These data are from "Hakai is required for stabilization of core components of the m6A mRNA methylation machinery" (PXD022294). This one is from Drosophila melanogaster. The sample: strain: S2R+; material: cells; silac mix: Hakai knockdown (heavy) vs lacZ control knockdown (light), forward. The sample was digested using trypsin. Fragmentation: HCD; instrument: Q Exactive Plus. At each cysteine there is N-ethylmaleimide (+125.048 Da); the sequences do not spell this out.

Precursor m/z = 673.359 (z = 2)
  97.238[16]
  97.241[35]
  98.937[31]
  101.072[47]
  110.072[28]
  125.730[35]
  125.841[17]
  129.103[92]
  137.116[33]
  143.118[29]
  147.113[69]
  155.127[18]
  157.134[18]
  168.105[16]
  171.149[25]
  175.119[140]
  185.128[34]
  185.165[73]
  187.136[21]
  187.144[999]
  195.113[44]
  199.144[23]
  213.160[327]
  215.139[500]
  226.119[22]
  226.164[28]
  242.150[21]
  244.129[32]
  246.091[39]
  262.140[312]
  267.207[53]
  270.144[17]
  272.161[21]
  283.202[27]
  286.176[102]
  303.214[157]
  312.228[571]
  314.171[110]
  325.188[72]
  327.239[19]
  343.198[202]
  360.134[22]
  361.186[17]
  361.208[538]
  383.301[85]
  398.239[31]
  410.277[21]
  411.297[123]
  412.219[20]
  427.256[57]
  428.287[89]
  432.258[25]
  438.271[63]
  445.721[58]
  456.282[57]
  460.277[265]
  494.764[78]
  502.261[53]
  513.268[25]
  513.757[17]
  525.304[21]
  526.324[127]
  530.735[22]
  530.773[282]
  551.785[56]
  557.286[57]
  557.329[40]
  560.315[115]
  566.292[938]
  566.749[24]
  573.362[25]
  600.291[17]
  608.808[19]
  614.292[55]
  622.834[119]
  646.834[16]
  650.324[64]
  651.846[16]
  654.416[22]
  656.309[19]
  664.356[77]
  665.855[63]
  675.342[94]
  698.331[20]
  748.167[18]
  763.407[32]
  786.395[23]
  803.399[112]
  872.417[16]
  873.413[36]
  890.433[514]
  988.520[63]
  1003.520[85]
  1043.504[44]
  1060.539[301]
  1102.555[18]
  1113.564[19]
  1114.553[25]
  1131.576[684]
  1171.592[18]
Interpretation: TIAGLSQDQEKR
Conf.: 99%
Mods: none; Calculated mass: 1344.6997 Da; Bond coverage: 11 of 11; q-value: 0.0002; Source protein: Zinc finger protein ZPR1 (Zpr1, Q9W379); Taxon: Drosophila melanogaster
Fragment assignments:
187.144: a2
566.292: y10++
1131.576: y10
890.433: y7
215.139: b2
1060.539: y9
530.773: y9++
343.198: b4
303.214: y2
175.119: y1
622.834: y11++
560.315: y4
803.399: y6
286.176: b3
675.342: y5
428.287: a5
1003.520: y8
664.356: precursor-H2O++
325.188: b4-H2O
438.271: b5-H2O
445.721: y7++
456.282: b5
557.286: y10-H2O++
502.261: y8++
101.072: imm Q
1043.504: b10
873.413: y7-NH3
185.128: IA internal
1114.553: y10-NH3
432.258: y3
786.395: b8
525.304: b6-H2O
242.150: IAG internal
1113.564: y10-H2O
1171.592: b11
157.134: IA-CO internal
872.417: y7-H2O